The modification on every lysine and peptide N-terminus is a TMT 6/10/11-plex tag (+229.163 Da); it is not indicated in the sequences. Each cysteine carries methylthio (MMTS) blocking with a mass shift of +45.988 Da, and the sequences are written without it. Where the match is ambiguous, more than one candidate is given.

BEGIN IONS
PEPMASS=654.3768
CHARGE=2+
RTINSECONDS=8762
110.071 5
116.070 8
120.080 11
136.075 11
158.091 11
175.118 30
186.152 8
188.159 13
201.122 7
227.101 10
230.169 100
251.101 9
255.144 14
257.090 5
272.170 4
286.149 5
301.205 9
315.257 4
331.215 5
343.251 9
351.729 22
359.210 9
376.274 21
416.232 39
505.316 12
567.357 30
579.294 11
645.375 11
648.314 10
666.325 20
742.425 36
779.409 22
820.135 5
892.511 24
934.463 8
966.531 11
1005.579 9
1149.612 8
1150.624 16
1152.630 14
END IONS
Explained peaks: 175.12 [y1] | 301.21 [b1] | 416.23 [b2] | 579.29 [b3] | 666.33 [b4] | 779.41 [b5] | 1005.58 [b7] | 158.09 [y1-NH3] | 286.15 [y2-NH3] | 648.31 [b4-H2O] | 645.38 [precursor-H2O²⁺] | 136.08 [Imm-Y] | 230.17 [intact tag]
Top hit: ADYSLILQR (near certain)
Mods: only the fixed ones
Monoisotopic mass: 1306.7448 Da
Precursor mass error: -4.4 ppm
Intensity explained: 46%
Backbone bonds with an ion: 7 of 8
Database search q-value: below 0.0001
Neutral mass: 1306.739 Da
Order not shown by the fragments: none

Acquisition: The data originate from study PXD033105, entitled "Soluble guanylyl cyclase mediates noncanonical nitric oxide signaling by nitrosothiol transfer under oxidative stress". Organisms in this study: Mus musculus and Rattus norvegicus. Protease used: trypsin. Mass spectrometer: Q Exactive HF.